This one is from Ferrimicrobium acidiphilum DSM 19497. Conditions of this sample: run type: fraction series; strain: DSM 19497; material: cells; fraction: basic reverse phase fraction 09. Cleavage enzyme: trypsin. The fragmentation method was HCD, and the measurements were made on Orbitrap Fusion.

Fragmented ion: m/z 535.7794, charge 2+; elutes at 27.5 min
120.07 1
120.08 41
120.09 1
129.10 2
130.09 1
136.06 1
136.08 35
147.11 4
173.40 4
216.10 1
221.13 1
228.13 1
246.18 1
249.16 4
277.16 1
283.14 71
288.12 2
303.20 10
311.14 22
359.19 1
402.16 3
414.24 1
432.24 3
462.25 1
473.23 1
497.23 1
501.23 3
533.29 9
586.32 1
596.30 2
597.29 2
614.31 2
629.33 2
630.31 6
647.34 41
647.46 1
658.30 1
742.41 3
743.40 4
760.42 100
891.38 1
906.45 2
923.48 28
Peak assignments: 147.11 (y1 +K) | 246.18 (y2 +V) | 303.20 (y3 +G) | 432.24 (y4 +E) | 533.29 (y5 +T) | 647.34 (y6 +N) | 760.42 (y7 +I) | 923.48 (y8 +Y) | 462.25 (y8^2+) | 311.14 (b2 +FY) | 129.10 (y1-18) | 130.09 (y1-17) | 414.24 (y4-18) | 629.33 (y6-18) | 630.31 (y6-17) | 742.41 (y7-18) | 743.40 (y7-17) | 283.14 (a2) | 216.10 (internal NT) | 228.13 (internal IN) | 249.16 (internal YI-28) | 277.16 (internal YI) | 288.12 (internal TEG) | 402.16 (internal NTEG) | 120.08 (immonium F) | 136.08 (immonium Y)
Peptide call: FYINTEGVK
Est. probability: 99%
PTMs: none
Chemical formula: C50H75N11O15
Monoisotopic mass: 1069.5444 Da
Mass error: -0.2 ppm
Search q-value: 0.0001
Protein's organism: Ferrimicrobium acidiphilum
Precursor neutral mass: 1069.544 Da